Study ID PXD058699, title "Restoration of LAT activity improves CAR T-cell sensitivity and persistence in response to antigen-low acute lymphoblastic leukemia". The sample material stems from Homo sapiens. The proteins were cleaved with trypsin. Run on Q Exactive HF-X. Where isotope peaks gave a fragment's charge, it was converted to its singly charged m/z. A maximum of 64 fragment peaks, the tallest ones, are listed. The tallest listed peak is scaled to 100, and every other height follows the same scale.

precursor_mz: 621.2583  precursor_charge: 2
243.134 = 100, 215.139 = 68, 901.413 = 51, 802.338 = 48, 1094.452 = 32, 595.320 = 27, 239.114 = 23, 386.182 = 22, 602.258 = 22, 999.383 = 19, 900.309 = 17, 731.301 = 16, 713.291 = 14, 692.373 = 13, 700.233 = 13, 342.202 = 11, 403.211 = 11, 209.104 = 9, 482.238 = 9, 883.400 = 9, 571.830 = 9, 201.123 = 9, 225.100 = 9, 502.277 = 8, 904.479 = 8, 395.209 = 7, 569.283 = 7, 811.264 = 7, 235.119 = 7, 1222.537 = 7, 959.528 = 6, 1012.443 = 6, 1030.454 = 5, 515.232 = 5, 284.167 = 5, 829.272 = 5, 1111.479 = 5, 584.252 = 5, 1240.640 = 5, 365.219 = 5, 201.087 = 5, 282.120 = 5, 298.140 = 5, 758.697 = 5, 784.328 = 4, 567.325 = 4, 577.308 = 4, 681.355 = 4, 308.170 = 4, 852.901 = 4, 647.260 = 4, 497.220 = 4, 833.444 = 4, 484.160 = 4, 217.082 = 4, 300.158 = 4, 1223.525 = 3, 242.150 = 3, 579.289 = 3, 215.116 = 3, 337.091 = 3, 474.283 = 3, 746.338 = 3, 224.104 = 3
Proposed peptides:
1) LEVAESEFT[+79.9663]H, firm, 99%
PTMs: phosphorylation on T9
Elemental formula: C51H77N12O22P
Theoretical neutral mass: 1240.5013 Da
Intensity explained: 59%
Bonds covered: 6 of 9
From protein: Phosphatidylinositol 4-phosphate 5-kinase type-1 alpha (PIP5K1A, Q99755)
Position in protein: 553-562
Organism: Homo sapiens
Measured neutral mass: 1240.502 Da
Order not fixed by the main ion series: L1-E2, S6-E7, T9-H10
Annotated peaks: 243.13 = b2, 215.14 = a2, 901.41 = y8-H3PO4, 802.34 = y7-H3PO4, 239.11 = y2-H3PO4, 386.18 = y3-H3PO4, 602.26 = y5-H3PO4, 999.38 = y8, 900.31 = y7, 731.30 = y6-H3PO4, 700.23 = y5, 342.20 = b3, 811.26 = y6-H2O, 1030.45 = y9-H3PO4, 829.27 = y6, 201.09 = internal AE, 484.16 = y3, 217.08 = internal ES, 300.16 = internal EVA, 337.09 = y2